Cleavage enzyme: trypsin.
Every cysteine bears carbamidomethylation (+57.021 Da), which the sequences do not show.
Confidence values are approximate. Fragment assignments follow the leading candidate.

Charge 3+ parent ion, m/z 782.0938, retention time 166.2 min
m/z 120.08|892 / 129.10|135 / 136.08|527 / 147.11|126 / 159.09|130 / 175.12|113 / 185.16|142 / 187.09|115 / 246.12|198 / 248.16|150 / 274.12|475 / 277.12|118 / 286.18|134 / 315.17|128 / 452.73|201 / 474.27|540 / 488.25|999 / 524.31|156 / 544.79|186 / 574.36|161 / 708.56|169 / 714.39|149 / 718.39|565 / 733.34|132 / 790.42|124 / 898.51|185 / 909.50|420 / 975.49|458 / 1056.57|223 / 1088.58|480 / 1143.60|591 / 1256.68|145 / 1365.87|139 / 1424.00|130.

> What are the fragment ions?
147.11: y1 +K
248.16: y2 +T
524.31: y4 +LY
909.50: y8
1056.57: y9 +F
1143.60: y10 +S
1256.68: y11 +I
790.42: b7
452.73: b8 2+ +N
975.49: b9 +A
488.25: b9 2+
1088.58: b10 +L
544.79: b10 2+
718.39: b13 2+ +ISF
129.10: y1-H2O
120.08: imm. F
136.08: imm. Y

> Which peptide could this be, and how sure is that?
RPPDNPINALISFGNTLLYTK (prob. 99%)

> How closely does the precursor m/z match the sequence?
A theoretical m/z of 782.0935 puts the error at +0.4 ppm.

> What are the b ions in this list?
b7, b8, b9, b10 and b13.

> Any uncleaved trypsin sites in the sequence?
Missed sites: 0.

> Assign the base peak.
You are looking at b9 2+ at m/z 488.25, which corresponds to the first 9 residues (RPPDNPINA), charge 2+.